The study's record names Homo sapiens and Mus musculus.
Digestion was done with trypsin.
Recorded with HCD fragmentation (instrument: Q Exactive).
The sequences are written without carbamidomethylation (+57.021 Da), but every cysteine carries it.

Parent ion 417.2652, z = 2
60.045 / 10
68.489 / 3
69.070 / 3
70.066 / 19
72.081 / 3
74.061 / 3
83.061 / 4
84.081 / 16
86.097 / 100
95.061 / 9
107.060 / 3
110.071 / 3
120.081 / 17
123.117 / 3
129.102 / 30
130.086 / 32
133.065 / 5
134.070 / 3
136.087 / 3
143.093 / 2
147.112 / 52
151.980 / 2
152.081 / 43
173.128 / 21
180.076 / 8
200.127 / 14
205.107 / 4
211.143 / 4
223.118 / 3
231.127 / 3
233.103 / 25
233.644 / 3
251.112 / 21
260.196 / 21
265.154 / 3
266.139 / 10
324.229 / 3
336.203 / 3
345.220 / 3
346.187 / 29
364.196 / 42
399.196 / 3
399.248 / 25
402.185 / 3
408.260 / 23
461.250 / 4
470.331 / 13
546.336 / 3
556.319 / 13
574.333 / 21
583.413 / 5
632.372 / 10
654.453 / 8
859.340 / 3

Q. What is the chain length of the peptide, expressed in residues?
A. It contains 7 residues.

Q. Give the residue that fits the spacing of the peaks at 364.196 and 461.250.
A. Subtraction gives 97.054, which matches the residue mass of proline (P) (97.053).

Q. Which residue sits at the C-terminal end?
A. It is lysine (K).

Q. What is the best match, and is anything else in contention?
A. {"[Acetyl]-HAIPIIK": 0.90}

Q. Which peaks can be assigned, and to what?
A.
* 70.066 = imm(P)
* 84.081 = imm(K-NH3)
* 86.097 = imm(L/I)
* 110.071 = imm(H)
* 129.102 = y1-H2O
* 130.086 = y1-NH3
* 147.112 = y1
* 152.081 = a1
* 180.076 = b1
* 211.143 = IP internal
* 223.118 = a2
* 231.127 = b4++
* 233.103 = b2-H2O
* 251.112 = b2
* 260.196 = y2
* 324.229 = IPI internal
* 336.203 = a3
* 346.187 = b3-H2O
* 364.196 = b3
* 408.260 = prec-H2O++
* 461.250 = b4
* 470.331 = y4
* 546.336 = a5
* 556.319 = b5-H2O
* 574.333 = b5
* 583.413 = y5
* 654.453 = y6

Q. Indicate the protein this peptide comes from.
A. ATP-dependent RNA helicase DDX3X (DDX3X, O00571, Homo sapiens), residues 209 to 215 (not unique: other genes encoding it, 4).

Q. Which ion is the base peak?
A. That peak, m/z 86.097, is imm(L/I): the immonium ion of leucine or isoleucine.

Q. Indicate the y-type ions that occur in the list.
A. y1, y2, y4, y5 and y6.